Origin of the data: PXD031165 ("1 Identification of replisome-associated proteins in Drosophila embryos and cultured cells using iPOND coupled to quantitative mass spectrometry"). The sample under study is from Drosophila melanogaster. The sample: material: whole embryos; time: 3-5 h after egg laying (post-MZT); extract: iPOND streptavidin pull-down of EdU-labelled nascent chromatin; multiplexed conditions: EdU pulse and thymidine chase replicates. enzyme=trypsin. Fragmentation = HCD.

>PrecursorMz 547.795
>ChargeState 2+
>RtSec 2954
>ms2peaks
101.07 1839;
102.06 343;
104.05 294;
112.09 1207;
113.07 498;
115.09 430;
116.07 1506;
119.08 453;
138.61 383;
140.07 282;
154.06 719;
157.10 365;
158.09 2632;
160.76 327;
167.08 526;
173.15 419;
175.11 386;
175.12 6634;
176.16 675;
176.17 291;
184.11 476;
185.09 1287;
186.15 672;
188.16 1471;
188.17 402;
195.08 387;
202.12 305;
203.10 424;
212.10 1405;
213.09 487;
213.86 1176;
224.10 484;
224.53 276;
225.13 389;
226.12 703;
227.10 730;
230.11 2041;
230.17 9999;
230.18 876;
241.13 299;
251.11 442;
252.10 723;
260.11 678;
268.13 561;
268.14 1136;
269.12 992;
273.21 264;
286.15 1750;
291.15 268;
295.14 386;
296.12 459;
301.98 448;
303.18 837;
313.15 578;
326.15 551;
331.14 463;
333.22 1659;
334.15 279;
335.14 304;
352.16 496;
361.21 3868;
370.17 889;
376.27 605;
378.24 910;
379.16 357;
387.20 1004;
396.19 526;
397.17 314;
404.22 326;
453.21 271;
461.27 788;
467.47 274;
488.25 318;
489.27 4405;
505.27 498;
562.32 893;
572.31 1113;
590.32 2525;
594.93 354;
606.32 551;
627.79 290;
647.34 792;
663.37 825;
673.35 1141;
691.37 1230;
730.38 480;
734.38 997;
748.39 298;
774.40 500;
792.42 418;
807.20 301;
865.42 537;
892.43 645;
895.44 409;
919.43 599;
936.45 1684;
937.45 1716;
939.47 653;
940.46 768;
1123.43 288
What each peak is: y1 175.12, y2 303.18, y3 404.22, y4 505.27, y5 606.32, y6 734.38, b1 361.21, b2 489.27, b3 590.32, b4 691.37, b5 792.42, y1-NH3 158.09, y2-NH3 286.15, y3-NH3 387.20, y4-NH3 488.25, b3-H2O 572.31, b4-H2O 673.35, b5-H2O 774.40, a1 333.22, a2 461.27, a3 562.32, a4 663.37, immonium Q 101.07, immonium M 104.05, immonium R-NH3 112.09, whole tag 230.17
Sequence: [TMT6plex]-MQTTTQR
Probability: 99%
Mods: a TMT 6/10/11-plex tag on the N-terminus
Formula: C41[13C]4H80N13[15N]O15S
Theoretical neutral mass: 1093.5753 Da
Intensity explained: 52%
Backbone bonds with an ion: 6 of 6
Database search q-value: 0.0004
Species: Drosophila melanogaster
Stretches of unproven order: none